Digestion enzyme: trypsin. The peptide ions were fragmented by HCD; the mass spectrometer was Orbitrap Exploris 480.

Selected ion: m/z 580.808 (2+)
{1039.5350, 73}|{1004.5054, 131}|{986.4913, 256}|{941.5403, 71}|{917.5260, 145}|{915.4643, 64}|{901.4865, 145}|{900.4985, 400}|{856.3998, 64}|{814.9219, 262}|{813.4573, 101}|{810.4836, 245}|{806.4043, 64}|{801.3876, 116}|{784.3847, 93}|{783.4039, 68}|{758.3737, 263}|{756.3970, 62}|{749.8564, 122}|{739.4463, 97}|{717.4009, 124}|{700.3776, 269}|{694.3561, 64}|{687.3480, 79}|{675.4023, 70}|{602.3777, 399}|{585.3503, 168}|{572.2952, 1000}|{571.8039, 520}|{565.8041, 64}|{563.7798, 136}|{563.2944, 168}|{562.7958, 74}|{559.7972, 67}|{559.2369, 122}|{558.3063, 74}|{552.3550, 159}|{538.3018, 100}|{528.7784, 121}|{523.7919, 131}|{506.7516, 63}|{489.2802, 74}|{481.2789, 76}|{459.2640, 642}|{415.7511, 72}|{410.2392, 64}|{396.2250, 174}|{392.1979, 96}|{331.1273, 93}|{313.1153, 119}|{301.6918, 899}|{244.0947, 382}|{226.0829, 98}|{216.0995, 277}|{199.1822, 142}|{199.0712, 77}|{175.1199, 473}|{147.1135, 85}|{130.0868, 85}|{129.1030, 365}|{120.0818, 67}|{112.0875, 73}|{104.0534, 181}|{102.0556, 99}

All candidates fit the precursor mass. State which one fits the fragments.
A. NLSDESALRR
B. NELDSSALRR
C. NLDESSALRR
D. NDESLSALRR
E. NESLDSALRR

Answer: E

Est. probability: 0.99
Assignments: immonium E = 102.06, immonium R-NH3 = 112.09, y1 = 175.12, a2 = 216.10, b2-H2O = 226.08, b2 = 244.09, y5^2+ = 301.69, b3-H2O = 313.12, b3 = 331.13, y7^2+ = 415.75, y8^2+ = 459.26, y9^2+ = 523.79, b5 = 559.24, p-H2O^2+ = 571.80, p-NH3^2+ = 572.30, y5-NH3 = 585.35, y5 = 602.38, y6-NH3 = 700.38, y6 = 717.40, y7-NH3 = 813.46, y8-NH3 = 900.50, y8 = 917.53, b9 = 986.49